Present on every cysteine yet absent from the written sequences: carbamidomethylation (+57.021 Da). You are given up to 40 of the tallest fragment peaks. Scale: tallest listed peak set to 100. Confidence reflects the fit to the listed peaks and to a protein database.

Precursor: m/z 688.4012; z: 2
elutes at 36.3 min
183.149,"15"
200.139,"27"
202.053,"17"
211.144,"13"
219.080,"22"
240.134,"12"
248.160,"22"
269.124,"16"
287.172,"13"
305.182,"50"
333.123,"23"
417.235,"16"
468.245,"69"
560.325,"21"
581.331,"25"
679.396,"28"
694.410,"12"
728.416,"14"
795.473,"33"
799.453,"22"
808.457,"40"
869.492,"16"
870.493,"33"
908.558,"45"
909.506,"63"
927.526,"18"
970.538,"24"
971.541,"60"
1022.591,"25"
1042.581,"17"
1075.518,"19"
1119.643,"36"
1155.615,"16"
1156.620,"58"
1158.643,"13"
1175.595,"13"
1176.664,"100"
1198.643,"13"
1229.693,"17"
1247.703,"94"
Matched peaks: 248.16 y2 +TK, 305.18 y3 +G, 468.25 y4 +Y, 581.33 y5 +I, 694.41 y6 +L, 808.46 y7 +N, 909.51 y8 +T, 1022.59 y9 +L, 1119.64 y10 +P, 560.33 y10++, 1176.66 y11 +G, 1247.70 y12 +A, 200.14 b2 +KA, 795.47 b8, 908.56 b9 +I, 1229.69 b12 +YGT, 287.17 y3-H2O, 1158.64 y11-H2O, 240.13 b3-NH3, 679.40 parent-H2O++, 183.15 internal PL-CO, 211.14 internal PL
Candidates, best first:
1. KAGPLTNLIYGTK	99%
Modified residues: none | Share of listed intensity explained: 65% | Bonds covered: 12 of 12 | Source protein: NIPSNAP domain-containing protein (CTHT_0010700, G0S0N9) | Location: 108-120 | Precursor neutral mass: 1374.788 Da | Residues the ladder does not order: none
Further peaks fit a co-eluting peptide: AM(ox)NATAAYIYIR (2+), giving 219.08 b2, 333.12 b3, 869.49 y7, 970.54 y8, 1155.62 y10

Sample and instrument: Organism(s): Thermochaetoides thermophila. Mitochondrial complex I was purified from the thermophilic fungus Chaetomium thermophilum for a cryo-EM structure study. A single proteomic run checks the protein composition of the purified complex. Sample details: material: purified mitochondrial complex I. enzyme=trypsin. Instrument = Orbitrap Fusion Lumos; fragmentation = HCD.